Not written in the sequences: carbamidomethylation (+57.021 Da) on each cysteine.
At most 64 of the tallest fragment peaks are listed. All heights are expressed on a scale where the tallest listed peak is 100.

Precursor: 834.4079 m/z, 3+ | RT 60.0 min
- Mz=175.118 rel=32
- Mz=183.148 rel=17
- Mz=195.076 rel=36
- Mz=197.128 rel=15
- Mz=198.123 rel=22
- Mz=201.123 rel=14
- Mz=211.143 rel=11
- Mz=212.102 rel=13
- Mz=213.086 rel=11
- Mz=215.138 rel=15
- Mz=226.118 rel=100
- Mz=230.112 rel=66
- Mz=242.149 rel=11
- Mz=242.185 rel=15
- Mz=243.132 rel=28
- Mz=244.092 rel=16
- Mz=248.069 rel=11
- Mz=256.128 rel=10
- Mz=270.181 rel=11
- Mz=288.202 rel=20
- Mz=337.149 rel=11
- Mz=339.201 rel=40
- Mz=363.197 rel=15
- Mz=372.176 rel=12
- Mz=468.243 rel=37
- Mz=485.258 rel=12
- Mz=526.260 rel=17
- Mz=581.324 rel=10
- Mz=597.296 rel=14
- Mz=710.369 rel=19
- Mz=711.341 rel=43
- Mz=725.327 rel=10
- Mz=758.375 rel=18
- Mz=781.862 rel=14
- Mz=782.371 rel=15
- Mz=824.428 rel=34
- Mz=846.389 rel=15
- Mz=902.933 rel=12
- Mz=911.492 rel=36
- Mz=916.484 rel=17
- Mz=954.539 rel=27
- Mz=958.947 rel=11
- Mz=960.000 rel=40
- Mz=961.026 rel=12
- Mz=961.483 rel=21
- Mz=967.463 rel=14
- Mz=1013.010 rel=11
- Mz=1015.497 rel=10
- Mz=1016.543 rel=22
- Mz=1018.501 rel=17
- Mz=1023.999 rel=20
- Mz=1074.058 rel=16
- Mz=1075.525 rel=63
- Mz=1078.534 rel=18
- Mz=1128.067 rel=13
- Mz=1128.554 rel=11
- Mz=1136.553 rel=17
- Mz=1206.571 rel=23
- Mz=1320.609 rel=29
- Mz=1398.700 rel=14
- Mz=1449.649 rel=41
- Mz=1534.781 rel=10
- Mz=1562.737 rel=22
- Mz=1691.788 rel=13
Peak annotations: 226.118 is int QP, 230.112 is b2, 1075.525 is y10, 711.341 is y6, 1449.649 is y13, 339.201 is int PQL, 468.243 is int PQLE, 824.428 is y7, 175.118 is y1, 1320.609 is y12, 243.132 is int LE, 1206.571 is y11, 198.123 is int QP-CO, 1562.737 is y14, 961.483 is y8, 1023.999 is y18++, 710.369 is int PQLELE, 1018.501 is y9, 526.260 is y4, 1136.553 is y20++, 244.092 is int EN, 215.138 is int LE-CO, 782.371 is y14++ M+1, 846.389 is y15++, 363.197 is y3, 597.296 is y5, 967.463 is y17++, 781.862 is y14++, 1691.788 is y15, 212.102 is b2-H2O, 372.176 is int ELE, 902.933 is y16++, 485.258 is int LELE, 242.149 is int QL, 213.086 is b2-NH3, 958.947 is y17-NH3++, 725.327 is y13++, 581.324 is int PQLEL
Plausible peptides:
1) TQPQLELEIENMGGHLNAYTSR (confidence 99%)
Monoisotopic mass: 2500.2016 Da; Precursor error: +0.1 ppm; Bonds covered: 18 of 21; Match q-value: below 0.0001; Protein match: Mitochondrial processing peptidase (PTTT1_LOCUS9758, A0A8J9S0U3); Protein positions: 89-110; Taxon: Phaeodactylum tricornutum; Observed mass: 2500.202 Da

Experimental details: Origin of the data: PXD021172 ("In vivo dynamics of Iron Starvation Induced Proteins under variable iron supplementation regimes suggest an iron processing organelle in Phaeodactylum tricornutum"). Origin (species): Phaeodactylum tricornutum. The digest was prepared with trypsin. Analysis was carried out on Q Exactive Plus.